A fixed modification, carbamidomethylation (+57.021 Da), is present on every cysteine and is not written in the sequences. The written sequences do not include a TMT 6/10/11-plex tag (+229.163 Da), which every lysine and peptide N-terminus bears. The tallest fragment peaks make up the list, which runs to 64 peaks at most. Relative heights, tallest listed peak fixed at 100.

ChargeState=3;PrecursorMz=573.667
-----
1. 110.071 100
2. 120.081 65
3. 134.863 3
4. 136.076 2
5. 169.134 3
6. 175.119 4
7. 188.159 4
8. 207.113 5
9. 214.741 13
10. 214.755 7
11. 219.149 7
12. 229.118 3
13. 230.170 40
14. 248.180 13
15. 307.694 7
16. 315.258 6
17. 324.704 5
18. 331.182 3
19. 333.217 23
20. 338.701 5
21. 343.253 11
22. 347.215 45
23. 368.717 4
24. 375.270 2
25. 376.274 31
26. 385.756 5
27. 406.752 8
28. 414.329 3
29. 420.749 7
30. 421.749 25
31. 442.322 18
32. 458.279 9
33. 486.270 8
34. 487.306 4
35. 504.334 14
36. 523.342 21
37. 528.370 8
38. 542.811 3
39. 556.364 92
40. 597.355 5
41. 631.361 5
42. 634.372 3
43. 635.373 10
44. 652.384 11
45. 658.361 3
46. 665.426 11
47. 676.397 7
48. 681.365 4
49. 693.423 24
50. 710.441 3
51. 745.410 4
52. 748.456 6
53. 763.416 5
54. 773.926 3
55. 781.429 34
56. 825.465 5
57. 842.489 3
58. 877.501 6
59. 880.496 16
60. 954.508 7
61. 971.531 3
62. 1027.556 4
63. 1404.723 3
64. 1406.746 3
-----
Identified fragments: 230.170 is tag ion; 307.694 is b3^2; 315.258 is a1; 343.253 is b1; 376.274 is y1; 421.749 is b5^2; 458.279 is b2; 486.270 is b6^2; 487.306 is y2-NH3; 504.334 is y2; 542.811 is b7^2; 597.355 is b3-NH3; 631.361 is y8^2; 635.373 is y3; 710.441 is b4-NH3; 748.456 is y4; 825.465 is b5-NH3; 842.489 is b5; 877.501 is y5; 954.508 is b6-NH3; 971.531 is b6
Best candidate: LDRIDELMQK (prob. 0.99)
Molecular formula: C69[13C]8H133N17[15N]2O22S
Calculated monoisotopic mass: 1717.9802 Da
Intensity explained: 26%
Observed mass: 1717.979 Da
Order not fixed by the main ion series: I4-D5

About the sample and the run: Proteolysis was carried out with trypsin.